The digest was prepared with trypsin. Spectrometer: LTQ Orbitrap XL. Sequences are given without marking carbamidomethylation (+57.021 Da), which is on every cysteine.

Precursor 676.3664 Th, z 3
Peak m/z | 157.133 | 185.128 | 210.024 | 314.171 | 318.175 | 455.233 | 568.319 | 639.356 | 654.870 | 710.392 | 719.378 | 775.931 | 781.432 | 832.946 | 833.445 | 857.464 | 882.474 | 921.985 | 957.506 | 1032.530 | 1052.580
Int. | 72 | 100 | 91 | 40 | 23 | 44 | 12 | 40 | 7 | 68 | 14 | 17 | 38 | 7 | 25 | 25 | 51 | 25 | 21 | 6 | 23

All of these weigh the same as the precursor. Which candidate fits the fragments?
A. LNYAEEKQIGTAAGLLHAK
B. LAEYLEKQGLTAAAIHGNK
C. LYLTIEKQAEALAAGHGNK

B, i.e. LAEYLEKQGLTAAAIHGNK. The matched b and y ions number 1 for A, 16 for B and 3 for C.

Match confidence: near certain
Marked peaks:
- a2, 157.133
- b2, 185.128
- b3, 314.171
- y3, 318.175
- y4, 455.233
- y5, 568.319
- y6, 639.356
- y13^2+, 654.870
- y7, 710.392
- y15^2+, 775.931
- y8, 781.432
- y16^2+, 857.464
- y9, 882.474
- y17^2+, 921.985
- y18^2+, 957.506
- b9, 1032.530
- y11, 1052.580